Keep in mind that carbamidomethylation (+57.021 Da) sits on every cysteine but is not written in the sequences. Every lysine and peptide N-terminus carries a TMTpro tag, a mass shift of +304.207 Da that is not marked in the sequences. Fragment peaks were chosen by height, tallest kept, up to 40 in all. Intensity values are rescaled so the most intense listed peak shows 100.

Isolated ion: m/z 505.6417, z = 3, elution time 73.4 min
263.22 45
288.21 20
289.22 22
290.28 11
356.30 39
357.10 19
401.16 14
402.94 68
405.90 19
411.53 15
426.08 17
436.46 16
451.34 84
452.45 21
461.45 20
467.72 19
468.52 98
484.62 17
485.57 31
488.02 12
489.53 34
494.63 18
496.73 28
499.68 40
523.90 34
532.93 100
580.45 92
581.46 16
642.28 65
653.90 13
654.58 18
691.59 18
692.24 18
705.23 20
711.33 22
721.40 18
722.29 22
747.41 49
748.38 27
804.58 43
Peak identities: 356.30 = y3++, 402.94 = b5++, 405.90 = y4++, 451.34 = y1, 452.45 = y1 isotope, 468.52 = b6++, 499.68 = precursor-H2O+++, 523.90 = b7-H2O++, 532.93 = b7++, 580.45 = y2, 581.46 = y2 isotope, 711.33 = y3, 804.58 = b5
Peptide matches:
1. LTSVVMEK, highly likely, 95%
Modifications: only the fixed ones | Formula: C55[13C]14H121N11[15N]4O19S | Error: -0.1 ppm | Explained intensity: 52% | Cleavages seen: 4 of 7 | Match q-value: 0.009 | From protein: Cell division cycle protein 16 homolog (CDC16, Q13042) | Residues: 253-260 | Neutral mass: 1513.903 Da

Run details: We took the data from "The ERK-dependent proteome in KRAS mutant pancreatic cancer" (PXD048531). Sample: Homo sapiens. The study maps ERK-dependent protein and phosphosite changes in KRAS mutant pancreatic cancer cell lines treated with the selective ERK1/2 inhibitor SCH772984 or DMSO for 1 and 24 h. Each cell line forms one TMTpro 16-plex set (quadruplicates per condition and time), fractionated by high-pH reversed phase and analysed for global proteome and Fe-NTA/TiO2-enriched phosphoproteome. The digesting enzyme was trypsin. How were the spectra acquired? On Orbitrap Fusion Lumos, using CID. Fragments were measured at unit resolution, so match them within 0.5 m/z.